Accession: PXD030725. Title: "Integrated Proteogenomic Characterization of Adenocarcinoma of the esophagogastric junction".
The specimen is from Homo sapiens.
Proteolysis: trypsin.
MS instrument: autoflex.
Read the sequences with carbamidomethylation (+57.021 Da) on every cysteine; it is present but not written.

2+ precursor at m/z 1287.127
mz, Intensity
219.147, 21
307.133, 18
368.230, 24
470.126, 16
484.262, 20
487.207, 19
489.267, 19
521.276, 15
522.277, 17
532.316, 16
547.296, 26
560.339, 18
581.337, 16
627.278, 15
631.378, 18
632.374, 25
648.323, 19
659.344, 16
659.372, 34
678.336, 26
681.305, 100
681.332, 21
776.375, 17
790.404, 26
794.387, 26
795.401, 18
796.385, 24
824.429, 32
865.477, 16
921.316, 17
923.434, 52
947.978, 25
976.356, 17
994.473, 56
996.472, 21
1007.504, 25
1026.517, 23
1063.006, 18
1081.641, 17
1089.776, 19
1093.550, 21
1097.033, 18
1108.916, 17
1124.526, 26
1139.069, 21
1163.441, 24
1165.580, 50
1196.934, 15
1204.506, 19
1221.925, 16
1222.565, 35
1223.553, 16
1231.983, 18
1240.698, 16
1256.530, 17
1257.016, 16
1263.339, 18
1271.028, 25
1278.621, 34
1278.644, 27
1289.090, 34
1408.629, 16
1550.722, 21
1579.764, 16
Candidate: FVELGLSNYAAWEVAEICTLCK
Chance of being right: 0.99
Elemental formula: C116H177N27O35S2 | Calculated mass: 2572.2342 Da
Ions assigned:
a2	219.147
b4	489.267
y4	521.276
a6	631.378
b6	659.372
y5	681.305
y6-18	776.375
y6	794.387
y7	923.434
y8	994.473
y9	1093.550
b11	1165.580
y10	1222.565
parent-17(2+)	1278.621
y11	1408.629
y13	1550.722
b14	1579.764